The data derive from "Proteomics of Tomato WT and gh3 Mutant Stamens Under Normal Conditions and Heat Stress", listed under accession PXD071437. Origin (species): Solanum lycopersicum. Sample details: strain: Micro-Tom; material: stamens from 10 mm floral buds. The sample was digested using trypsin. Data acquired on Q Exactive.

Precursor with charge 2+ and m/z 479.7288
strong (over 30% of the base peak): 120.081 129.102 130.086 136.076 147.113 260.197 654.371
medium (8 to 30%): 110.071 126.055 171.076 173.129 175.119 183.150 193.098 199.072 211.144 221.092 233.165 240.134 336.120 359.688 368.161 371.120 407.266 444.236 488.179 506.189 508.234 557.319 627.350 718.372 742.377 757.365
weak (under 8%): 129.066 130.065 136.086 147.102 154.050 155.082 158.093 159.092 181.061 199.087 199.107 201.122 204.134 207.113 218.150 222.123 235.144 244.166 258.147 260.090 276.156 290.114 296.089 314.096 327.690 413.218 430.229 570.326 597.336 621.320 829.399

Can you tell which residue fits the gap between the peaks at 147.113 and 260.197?
The spacing of 113.084 matches leucine or isoleucine (L/I), whose residue mass is 113.084.

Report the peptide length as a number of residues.
Residues: 8.

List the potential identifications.
ESDGYFIK
P(correct): 0.99

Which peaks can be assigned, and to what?
y1+ (147.11), y2+ (260.20), y3+ (407.27), y4+ (570.33), y5+ (627.35), y6+ (742.38), y1-H2O+ (129.10), y1-NH3+ (130.09), b2-H2O+ (199.07), b3-H2O+ (314.10), b4-H2O+ (371.12), internal GY-CO (193.10), internal GY (221.09), internal SDG (260.09), internal DGY (336.12), internal GYF (368.16), imm. F (120.08), imm. Y (136.08)

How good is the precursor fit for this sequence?
The calculated value is m/z 479.7295, and the resulting error is -1.4 ppm.